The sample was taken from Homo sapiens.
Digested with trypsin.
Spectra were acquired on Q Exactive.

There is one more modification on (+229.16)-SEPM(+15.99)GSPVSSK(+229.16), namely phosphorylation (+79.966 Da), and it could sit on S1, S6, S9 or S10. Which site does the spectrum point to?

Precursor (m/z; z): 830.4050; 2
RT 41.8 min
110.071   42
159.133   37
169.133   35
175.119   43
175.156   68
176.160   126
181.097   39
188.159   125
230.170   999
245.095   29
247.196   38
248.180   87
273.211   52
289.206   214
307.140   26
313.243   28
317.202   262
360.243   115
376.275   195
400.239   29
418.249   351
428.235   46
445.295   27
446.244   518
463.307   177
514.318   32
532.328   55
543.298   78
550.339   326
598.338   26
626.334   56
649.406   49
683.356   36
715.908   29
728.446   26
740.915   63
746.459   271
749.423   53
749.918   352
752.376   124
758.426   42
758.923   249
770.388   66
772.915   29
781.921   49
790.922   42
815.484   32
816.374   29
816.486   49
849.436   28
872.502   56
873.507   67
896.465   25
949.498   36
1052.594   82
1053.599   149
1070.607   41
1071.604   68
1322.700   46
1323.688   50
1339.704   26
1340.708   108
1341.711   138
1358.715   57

S6 is the modified position, so the peptide reads (+229.16)-SEPM(+15.99)GS(+79.97)PVSSK(+229.16). Looking at y3 at 550.339, y4 at 649.406 and y5 at 746.459, the match is with S6, not with S9. Localization to S6 is in line with y2 at 463.307, y3 at 550.339 and y5 at 746.459; localization to S10 is not. Modification at S6 explains b1 at 317.202, b2 at 446.244 and b3 at 543.298; modification at S1 does not.

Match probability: 99%
Assigned peaks: 230.170 = intact tag; 446.244 = b2; 418.249 = a2; 550.339 = y3; 746.459 = y5; 317.202 = b1; 289.206 = a1; 376.275 = y1; 463.307 = y2; 543.298 = b3; 872.502 = y7-H3PO4; 626.334 = b4-CH4SO; 532.328 = y3-H2O; 649.406 = y4; 428.235 = b2-H2O; 683.356 = b5-CH4SO; 815.484 = y6-H3PO4; 816.374 = b6-H3PO4; 445.295 = y2-H2O; 728.446 = y5-H2O